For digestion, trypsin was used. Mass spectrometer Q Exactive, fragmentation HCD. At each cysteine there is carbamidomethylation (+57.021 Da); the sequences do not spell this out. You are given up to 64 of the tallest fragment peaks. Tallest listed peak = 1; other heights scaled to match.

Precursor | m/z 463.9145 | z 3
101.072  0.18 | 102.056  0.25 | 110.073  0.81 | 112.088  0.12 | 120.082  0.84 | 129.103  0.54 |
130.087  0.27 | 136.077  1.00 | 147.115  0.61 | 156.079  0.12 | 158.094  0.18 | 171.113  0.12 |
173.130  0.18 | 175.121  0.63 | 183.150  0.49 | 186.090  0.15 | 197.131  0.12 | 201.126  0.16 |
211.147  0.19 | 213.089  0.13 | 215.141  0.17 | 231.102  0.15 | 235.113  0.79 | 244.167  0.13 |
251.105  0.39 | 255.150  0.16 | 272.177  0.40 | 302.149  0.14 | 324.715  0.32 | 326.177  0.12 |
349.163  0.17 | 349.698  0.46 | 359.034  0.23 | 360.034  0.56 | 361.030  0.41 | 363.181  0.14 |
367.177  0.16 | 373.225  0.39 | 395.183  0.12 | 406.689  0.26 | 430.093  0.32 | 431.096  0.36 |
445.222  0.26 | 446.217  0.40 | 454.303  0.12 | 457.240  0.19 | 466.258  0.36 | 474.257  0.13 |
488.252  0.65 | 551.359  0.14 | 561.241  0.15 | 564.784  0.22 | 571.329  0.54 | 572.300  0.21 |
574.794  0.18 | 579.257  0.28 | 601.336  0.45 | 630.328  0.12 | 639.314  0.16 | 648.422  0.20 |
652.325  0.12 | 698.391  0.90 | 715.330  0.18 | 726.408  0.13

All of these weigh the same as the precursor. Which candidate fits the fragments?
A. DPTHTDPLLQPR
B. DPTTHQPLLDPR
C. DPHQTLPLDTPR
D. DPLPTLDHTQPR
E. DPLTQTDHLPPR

C, sequence DPHQTLPLDTPR.

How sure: very high
Peak annotations:
698.391,y6
110.073,H immonium
488.252,y4
175.121,y1
349.698,y6++
601.336,y5
272.177,y2
373.225,y3
579.257,b5
158.094,y1-NH3
101.072,Q immonium
349.163,int HQT-H2O
367.177,int HQT
255.150,y2-NH3
561.241,b5-H2O
363.181,int PHQ
213.089,b2
326.177,int PLD
112.088,R-NH3 immonium